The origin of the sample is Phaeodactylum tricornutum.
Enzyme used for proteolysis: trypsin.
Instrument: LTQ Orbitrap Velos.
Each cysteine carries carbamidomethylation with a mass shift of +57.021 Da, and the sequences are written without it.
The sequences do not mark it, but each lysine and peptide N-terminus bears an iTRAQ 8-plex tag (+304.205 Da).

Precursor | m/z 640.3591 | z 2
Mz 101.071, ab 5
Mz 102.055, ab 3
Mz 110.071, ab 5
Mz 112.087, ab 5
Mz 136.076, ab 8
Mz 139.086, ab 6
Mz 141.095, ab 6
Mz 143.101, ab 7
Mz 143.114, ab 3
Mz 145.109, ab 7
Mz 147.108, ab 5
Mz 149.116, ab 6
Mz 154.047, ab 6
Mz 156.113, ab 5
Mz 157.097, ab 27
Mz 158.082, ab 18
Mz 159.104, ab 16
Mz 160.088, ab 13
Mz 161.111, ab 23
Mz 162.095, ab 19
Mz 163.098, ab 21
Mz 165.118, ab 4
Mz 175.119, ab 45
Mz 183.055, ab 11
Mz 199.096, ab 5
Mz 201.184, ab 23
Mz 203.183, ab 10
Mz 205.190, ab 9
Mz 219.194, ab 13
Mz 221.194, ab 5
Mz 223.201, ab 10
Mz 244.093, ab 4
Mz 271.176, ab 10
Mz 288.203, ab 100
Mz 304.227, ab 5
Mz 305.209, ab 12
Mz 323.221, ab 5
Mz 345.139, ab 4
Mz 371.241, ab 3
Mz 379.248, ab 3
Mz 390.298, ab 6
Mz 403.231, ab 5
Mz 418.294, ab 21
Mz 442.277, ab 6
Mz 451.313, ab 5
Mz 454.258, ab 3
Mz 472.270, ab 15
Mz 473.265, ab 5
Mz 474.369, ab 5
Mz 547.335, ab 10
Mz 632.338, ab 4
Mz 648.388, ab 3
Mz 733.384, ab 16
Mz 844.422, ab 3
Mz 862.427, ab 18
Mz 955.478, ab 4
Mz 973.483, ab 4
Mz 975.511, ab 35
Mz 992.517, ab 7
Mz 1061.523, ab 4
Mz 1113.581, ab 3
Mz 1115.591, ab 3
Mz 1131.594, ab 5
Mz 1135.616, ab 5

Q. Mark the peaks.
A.
ion	m/z
Imm-Q	101.071
Imm-E	102.055
Imm-R-NH3	112.087
y1	175.119
int(QD)	244.093
y2-NH3	271.176
y2	288.203
int(TQD)	345.139
a1	390.298
y3	403.231
b1	418.294
b2	547.335
y5	632.338
b3	648.388
y6	733.384
y7-H2O	844.422
y7	862.427
b6	992.517

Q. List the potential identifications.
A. IETTQDLR, 99%

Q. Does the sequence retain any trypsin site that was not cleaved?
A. Zero.

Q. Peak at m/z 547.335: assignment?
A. It is b2 at m/z 547.335: the first 2 residues (IE), charge 1+.

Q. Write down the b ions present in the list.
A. b1, b2, b3 and b6.

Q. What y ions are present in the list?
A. y1, y2, y3, y5, y6 and y7.